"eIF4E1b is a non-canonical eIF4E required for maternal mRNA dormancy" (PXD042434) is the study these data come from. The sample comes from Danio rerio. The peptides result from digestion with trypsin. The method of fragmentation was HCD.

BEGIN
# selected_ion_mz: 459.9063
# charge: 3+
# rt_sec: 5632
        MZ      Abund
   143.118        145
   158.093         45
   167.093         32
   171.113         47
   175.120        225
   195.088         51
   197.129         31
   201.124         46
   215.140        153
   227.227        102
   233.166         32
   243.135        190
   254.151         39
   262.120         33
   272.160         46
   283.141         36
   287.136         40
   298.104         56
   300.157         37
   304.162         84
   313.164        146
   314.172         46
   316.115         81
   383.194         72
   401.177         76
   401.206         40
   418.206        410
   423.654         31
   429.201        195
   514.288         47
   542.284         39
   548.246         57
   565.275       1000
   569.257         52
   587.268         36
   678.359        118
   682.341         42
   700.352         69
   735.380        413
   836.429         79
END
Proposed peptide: LEADLTGLFNER
Confidence in the match: 0.99
Modified residues: none; Formula: C60H96N16O21; Monoisotopic mass: 1376.6936 Da; Mass error: +2.5 ppm; Precursor neutral mass: 1376.697 Da
Peak labels:
* 143.118 = GL-CO internal
* 158.093 = y(1)-NH3+
* 171.113 = GL internal
* 175.120 = y(1)+
* 215.140 = a(2)+
* 243.135 = b(2)+
* 254.151 = LTG-H2O internal
* 262.120 = FN internal
* 272.160 = LTG internal
* 283.141 = y(4)++
* 287.136 = y(2)-NH3+
* 298.104 = EAD-H2O internal
* 300.157 = ADL internal
* 304.162 = y(2)+
* 314.172 = b(3)+
* 316.115 = EAD internal
* 401.177 = y(3)-NH3+
* 401.206 = a(4)+
* 418.206 = y(3)+
* 429.201 = b(4)+
* 514.288 = a(5)+
* 542.284 = b(5)+
* 548.246 = y(4)-NH3+
* 565.275 = y(4)+
* 678.359 = y(5)+
* 682.341 = b(7)-H2O+
* 700.352 = b(7)+
* 735.380 = y(6)+
* 836.429 = y(7)+